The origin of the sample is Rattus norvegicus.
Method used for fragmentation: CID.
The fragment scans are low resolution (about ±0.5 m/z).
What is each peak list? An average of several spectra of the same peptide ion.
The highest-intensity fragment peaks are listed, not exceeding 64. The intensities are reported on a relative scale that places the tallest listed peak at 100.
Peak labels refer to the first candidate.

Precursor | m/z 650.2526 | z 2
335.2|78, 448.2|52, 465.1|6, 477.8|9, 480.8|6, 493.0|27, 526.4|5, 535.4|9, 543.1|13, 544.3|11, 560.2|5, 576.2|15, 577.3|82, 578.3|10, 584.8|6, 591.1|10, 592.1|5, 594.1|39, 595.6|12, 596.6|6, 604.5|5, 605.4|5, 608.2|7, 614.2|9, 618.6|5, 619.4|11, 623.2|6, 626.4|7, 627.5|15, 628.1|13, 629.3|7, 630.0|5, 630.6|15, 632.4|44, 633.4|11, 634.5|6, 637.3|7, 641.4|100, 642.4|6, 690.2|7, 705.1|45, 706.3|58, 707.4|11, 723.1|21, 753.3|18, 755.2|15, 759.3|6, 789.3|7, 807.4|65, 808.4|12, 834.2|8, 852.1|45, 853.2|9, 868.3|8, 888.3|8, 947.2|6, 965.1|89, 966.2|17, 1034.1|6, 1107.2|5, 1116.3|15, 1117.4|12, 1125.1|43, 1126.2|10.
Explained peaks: {"335.2": "y2+", "448.2": "y3+", "577.3": "y4+", "706.3": "y5+", "807.4": "y6+", "477.8": "y7++", "535.4": "y8++", "493.0": "b4+", "594.1": "b5+", "723.1": "b6+", "852.1": "b7+", "965.1": "b8+", "1125.1": "b9+", "560.2": "y4-NH3+", "789.3": "y6-H2O+", "576.2": "b5-H2O+", "705.1": "b6-H2O+", "834.2": "b7-H2O+", "947.2": "b8-H2O+", "1107.2": "b9-H2O+", "465.1": "a4+", "641.4": "parent-H2O++", "578.3": "y4+ iso1", "707.4": "y5+ iso1", "808.4": "y6+ iso1", "853.2": "b7+ iso1", "966.2": "b8+ iso1", "1126.2": "b9+ iso1"}
Assignment: C(pyrocam)SDFTEEIC(cam)R (0.99)
Backbone bonds with an ion: 8 of 9 | Protein: Isocitrate dehydrogenase [NAD] subunit alpha, mitochondrial (Idh3a, Q99NA5) | Order not shown by the fragments: C1-S2